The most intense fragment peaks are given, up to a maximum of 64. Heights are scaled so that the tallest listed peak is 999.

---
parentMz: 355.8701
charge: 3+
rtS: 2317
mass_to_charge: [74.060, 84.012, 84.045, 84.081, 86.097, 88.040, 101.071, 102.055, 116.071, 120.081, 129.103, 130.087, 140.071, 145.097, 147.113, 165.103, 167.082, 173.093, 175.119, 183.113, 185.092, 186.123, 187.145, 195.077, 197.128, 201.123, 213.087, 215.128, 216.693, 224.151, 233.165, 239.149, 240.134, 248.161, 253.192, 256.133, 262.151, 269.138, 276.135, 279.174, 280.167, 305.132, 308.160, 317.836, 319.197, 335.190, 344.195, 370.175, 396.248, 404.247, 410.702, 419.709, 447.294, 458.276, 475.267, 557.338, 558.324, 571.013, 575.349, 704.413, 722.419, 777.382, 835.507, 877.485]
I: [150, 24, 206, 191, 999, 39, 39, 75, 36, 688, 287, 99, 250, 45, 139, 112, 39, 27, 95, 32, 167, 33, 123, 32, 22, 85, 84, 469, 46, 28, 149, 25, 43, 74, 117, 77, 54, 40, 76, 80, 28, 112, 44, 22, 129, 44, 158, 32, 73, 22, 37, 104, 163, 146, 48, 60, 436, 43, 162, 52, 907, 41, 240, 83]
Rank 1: ETLFQKATK
Probability: 99%
Modified residues: none
Precursor mass error: +1.7 ppm
Bonds covered: 7 of 8
Protein's organism: Homo sapiens
Identified fragments:
- 74.060: y1 2+
- 84.045: Imm-E-H2O
- 84.081: Imm-K-NH3
- 86.097: Imm-L/I
- 101.071: Imm-Q
- 102.055: a1
- 116.071: y2-NH3 2+
- 120.081: Imm-F
- 129.103: y1-H2O
- 130.087: y1-NH3
- 145.097: internal AT-CO
- 147.113: y1
- 173.093: internal AT
- 213.087: b2-H2O
- 224.151: y4 2+
- 248.161: y2
- 276.135: internal FQ
- 279.174: y5-H2O 2+
- 319.197: y3
- 447.294: y4
- 475.267: internal FQKA
- 557.338: y5-H2O
- 558.324: y5-NH3
- 575.349: y5
- 704.413: y6-H2O
- 722.419: y6
- 835.507: y7

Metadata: Species of origin: Homo sapiens. The study maps the MHC class I immunopeptidome of human melanoma to identify tumor antigens for immunotherapy. HLA class I-bound peptides were immunopurified and sequenced by LC-MS/MS, and the peptides were identified against sample-specific databases built from RNA-sequencing. The deposited runs come from several melanoma samples (cell lines or tumor tissues), each injected once or twice, with no treatment groups. Recorded for this sample: extract: MHC class I immunoprecipitated peptides. Note that the peptides were measured with no protease digestion. Spectra from orbitrap.